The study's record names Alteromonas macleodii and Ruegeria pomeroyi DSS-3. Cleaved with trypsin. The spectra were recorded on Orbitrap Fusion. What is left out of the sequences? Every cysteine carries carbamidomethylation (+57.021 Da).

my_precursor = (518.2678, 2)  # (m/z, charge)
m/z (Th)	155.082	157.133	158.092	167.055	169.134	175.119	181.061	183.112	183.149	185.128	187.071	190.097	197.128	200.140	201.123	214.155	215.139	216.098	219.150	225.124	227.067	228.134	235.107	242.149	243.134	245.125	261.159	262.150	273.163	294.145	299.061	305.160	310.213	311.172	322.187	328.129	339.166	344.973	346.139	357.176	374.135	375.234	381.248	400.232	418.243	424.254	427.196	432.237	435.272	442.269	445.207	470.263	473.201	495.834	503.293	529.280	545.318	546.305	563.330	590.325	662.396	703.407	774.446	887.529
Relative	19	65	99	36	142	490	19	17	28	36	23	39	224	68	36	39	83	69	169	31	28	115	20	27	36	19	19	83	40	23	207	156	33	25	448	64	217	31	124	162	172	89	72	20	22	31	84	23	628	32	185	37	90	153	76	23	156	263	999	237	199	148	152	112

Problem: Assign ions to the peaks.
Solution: 175.119 y1 +R, 322.187 y2 +F, 435.272 y3 +L, 563.330 y4 +Q, 662.396 y5 +V, 227.067 b2 +(pyro)-QD, 374.135 b3 +F, 473.201 b4 +V, 158.092 y1-17, 305.160 y2-17, 418.243 y3-17, 545.318 y4-18, 546.305 y4-17, 346.139 a3, 445.207 a4, 200.140 internal VQ-28, 214.155 internal QL-28, 228.134 internal VQ, 242.149 internal QL, 261.159 internal LF

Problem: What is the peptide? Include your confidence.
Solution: {"(pyro)-QDFVQLFR": "99%"}
Likely interfering peptide: ELNIPVIALSQLSR/3 at m/z 518.31, with 243.134 b2, 262.150 y2, 357.176 b3, 375.234 y3, 470.263 b4, 503.293 y4, 590.325 y5, 703.407 y6, 774.446 y7, 887.529 y8